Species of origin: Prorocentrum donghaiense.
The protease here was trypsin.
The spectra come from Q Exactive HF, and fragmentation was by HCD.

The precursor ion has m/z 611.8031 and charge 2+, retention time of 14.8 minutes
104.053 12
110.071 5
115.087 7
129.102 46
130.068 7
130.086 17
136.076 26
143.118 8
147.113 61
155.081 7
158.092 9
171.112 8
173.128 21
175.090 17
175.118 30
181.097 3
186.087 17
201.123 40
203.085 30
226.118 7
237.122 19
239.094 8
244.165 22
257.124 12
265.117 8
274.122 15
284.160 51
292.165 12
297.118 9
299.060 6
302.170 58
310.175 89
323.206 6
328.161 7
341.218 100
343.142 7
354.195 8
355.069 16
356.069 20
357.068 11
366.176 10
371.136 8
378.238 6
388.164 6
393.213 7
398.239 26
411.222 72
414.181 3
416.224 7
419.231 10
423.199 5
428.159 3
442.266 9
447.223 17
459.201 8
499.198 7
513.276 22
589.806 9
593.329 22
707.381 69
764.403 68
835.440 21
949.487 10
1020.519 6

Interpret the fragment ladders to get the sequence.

The uncharged mass of the precursor at m/z 611.8031 (2+) is 1221.592 Da.

y ions in order from the C-terminus, measured from water plus a proton (19.018):
y1 175.118: +156.100 = R
y ion 416.224: +241.106 = a stretch that the mass alone does not identify
y ion 513.276: +97.052 = P
y ion 707.381: +194.105 = maybe P + P
y ion 764.403: +57.022 = G
y ion 835.440: +71.037 = A
y ion 949.487: +114.047 = N
y ion 1020.519: +71.032 = A
Delta (MH+ - last y): 202.08 = a gap (could be A + M, or C + V, or T + T, in either order)

b ions in order from the N-terminus, measured from a proton (1.007):
b2 203.085: +202.078 = a gap (could be A + M, or C + V, or D + S, or T + T, in either order)
b3 274.122: +71.037 = A
b4 388.164: +114.042 = N
b5 459.201: +71.037 = A

Together the steps give <gap 202.078>ANAG<gap 194.105>P<gap 241.106>R, with each open stretch written as its mass.

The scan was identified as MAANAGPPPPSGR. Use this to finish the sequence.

- MA: calculated 202.078, observed 202.078
- PP: calculated 194.106, observed 194.105
- PSG: calculated 241.106, observed 241.106
The peptide's calculated mass is 1221.592 Da.

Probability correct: 0.99
Explained peaks:
y1 +R: 175.118
y4 +PSG: 416.224
y5 +P: 513.276
y7 +PP: 707.381
y7^2+: 354.195
y8 +G: 764.403
y9 +A: 835.440
y10 +N: 949.487
y11 +A: 1020.519
b2 +MA: 203.085
b3 +A: 274.122
b4 +N: 388.164
b5 +A: 459.201
y1-NH3: 158.092
b4-NH3: 371.136
b6-NH3: 499.198
a2: 175.090
internal-AGP: 226.118
internal-AAN: 257.124
internal-PPP: 292.165
internal-AANA: 328.161
imm(M): 104.053